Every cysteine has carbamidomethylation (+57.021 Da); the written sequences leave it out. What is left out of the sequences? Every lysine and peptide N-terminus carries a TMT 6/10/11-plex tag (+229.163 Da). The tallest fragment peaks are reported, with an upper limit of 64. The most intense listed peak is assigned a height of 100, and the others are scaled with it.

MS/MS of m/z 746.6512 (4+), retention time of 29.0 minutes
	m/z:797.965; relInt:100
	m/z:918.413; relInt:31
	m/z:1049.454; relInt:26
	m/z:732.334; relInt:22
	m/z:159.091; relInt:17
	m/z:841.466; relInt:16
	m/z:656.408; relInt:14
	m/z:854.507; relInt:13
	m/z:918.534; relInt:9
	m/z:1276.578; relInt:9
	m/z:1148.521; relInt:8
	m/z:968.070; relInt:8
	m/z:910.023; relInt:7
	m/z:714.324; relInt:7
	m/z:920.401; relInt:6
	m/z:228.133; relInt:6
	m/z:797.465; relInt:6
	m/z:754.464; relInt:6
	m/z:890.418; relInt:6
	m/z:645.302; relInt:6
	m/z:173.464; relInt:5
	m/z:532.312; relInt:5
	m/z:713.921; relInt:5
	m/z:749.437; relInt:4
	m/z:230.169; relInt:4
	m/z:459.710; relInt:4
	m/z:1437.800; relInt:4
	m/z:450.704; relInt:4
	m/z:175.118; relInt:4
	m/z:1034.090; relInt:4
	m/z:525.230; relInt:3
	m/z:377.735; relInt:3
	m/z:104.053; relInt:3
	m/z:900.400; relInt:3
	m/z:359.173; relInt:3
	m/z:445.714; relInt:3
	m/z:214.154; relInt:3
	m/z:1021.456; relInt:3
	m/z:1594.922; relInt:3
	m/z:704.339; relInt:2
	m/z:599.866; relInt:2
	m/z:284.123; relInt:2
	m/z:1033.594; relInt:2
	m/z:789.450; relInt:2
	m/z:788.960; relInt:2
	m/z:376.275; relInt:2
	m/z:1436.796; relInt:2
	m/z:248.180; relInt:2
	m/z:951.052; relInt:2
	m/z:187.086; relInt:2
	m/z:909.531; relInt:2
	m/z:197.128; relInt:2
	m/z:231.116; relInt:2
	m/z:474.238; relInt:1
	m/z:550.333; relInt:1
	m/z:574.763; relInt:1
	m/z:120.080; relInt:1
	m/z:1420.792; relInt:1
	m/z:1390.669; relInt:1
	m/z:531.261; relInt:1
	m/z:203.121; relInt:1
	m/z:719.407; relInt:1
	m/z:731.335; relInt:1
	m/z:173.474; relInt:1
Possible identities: {"EN(deam)GNSWMVQIPADLKPGHYVLR": 0.95}
Molecular formula: C129[13C]8H213N33[15N]2O37S | Precursor mass error: -1.2 ppm | Bond coverage: 16 of 21 | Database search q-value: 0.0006 | From protein: lytic cellulose monooxygenase (C4-dehydrogenating) (CTHT_0025030, G0S5P8) | Residues: 156-177 | Organism: Chaetomium thermophilum | Neutral mass: 2982.576 Da
Peak annotations: 104.053: Imm-M, 159.091: Imm-W, 175.118: y1, 203.121: internal MV-CO, 228.133: internal VQ, 230.169: cleaved tag, 231.116: internal MV, 284.123: internal PAD, 359.173: internal MVQ, 474.238: b2, 531.261: b3, 532.312: y12³⁺, 550.333: y4, 599.866: y8²⁺, 645.302: b4, 656.408: y9²⁺, 704.339: a5, 713.921: y10²⁺, 714.324: b5-H2O, 732.334: b5, 749.437: y11²⁺, 754.464: internal PADLK, 788.960: y12-H2O²⁺, 789.450: y12-NH3²⁺, 797.965: y12²⁺, 841.466: y7, 854.507: y13²⁺, 890.418: a6, 900.400: b6-H2O, 909.531: y14-H2O²⁺, 910.023: y14-NH3²⁺, 918.413: b6, 918.534: y14²⁺, 968.070: y15²⁺, 1021.456: a7, 1033.594: y16²⁺, 1034.090: y16²⁺ 13C, 1049.454: b7, 1148.521: b8, 1276.578: b9, 1594.922: y12

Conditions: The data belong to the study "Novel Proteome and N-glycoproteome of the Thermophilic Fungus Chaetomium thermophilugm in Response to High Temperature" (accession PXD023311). Sample: Thermochaetoides thermophila. Recorded for this sample: strain: CGMCC 3.17990; material: mycelium; medium: CCM medium; time: 3 days growth; temperature: 30, 50 and 55 °C mixed in one TMT set; fraction: 13. Proteolysis: trypsin. The instrument in this experiment was Q Exactive Plus; ions were fragmented by HCD.